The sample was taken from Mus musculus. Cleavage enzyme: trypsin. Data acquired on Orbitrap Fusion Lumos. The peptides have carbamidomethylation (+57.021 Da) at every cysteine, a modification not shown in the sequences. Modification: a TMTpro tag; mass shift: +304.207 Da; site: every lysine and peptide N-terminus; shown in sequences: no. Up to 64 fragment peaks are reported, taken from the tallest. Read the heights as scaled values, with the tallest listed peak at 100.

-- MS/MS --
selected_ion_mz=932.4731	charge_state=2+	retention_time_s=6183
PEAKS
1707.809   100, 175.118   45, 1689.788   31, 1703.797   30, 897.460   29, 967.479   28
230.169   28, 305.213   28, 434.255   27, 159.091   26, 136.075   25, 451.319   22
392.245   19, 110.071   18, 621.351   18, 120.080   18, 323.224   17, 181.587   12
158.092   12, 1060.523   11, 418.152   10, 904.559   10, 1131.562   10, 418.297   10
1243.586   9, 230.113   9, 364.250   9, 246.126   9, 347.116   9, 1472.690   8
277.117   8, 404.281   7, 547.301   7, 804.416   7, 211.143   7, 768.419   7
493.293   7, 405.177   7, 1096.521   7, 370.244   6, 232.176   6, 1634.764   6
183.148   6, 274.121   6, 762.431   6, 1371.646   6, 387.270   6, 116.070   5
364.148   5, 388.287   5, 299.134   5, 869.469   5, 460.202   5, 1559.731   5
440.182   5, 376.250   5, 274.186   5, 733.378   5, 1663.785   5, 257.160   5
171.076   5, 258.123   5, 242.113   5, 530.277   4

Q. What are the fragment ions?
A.
y(1) +R 175.118
y(2) +V 274.186
y(3) +L 387.270
y(4) +C 547.301
y(5) +W 733.378
y(6) +A 804.416
y(7) +Y 967.479
y(8) +E 1096.521
y(9) +F 1243.586
y(10) +Q 1371.646
y(11) +T 1472.690
b(1) +S 392.245
b(2) +T 493.293
b(3) +Q 621.351
b(4) +F 768.419
b(5) +E 897.460
b(6) +Y 1060.523
b(7) +A 1131.562
y(1)-NH3 158.092
y(2)-NH3 257.160
y(3)-NH3 370.244
y(4)-NH3 530.277
a(1) 364.250
a(5) 869.469
internal-TQ 230.113
internal-CL-CO 246.126
internal-AW 258.123
internal-CL 274.121
internal-FE 277.117
internal-WC 347.116
internal-EYA 364.148
internal-QFE 405.177
internal-AWC 418.152
internal-FEY 440.182
internal-WCL 460.202
imm(F) 120.080
imm(Y) 136.075
imm(W) 159.091
cleaved tag 305.213

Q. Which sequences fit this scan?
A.
1) STQFEYAWCLVR [99%]

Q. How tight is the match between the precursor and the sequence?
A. Theoretical m/z = 932.4728, thus error = +0.3 ppm.